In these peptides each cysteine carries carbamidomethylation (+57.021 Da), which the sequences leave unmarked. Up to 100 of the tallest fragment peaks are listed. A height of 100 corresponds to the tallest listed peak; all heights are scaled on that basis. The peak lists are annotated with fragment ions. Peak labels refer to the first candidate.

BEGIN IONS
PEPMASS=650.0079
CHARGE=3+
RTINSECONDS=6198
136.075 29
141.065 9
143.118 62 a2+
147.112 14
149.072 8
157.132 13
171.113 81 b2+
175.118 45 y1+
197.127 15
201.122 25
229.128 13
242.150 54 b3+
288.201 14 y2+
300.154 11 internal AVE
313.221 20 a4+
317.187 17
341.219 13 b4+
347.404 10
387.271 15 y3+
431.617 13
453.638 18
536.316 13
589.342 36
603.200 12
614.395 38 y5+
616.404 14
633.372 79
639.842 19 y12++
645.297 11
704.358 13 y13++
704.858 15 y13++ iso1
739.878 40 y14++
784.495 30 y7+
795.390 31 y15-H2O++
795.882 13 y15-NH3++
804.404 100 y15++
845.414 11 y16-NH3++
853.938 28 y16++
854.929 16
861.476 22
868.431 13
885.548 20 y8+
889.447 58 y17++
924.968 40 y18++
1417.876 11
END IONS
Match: VAAVEAEGDAQTGINIVLR with a sodium ion in place of a proton (+21.982 Da); the site is not settled, 0.90
Protein: Chaperonin GroEL (groEL, A0ABM5LTA9); Taxon: Bacillus atrophaeus; Measured neutral mass: 1947.002 Da

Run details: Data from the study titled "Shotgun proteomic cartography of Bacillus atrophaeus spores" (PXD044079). Material from Bacillus atrophaeus ATCC 9372 was analysed. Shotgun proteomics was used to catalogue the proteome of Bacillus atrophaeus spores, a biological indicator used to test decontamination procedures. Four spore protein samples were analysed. Sample details: strain: ATCC 9372; material: spores; extract: SDS-PAGE single band, trypsin digest. Protease used: trypsin. Run on Q Exactive HF.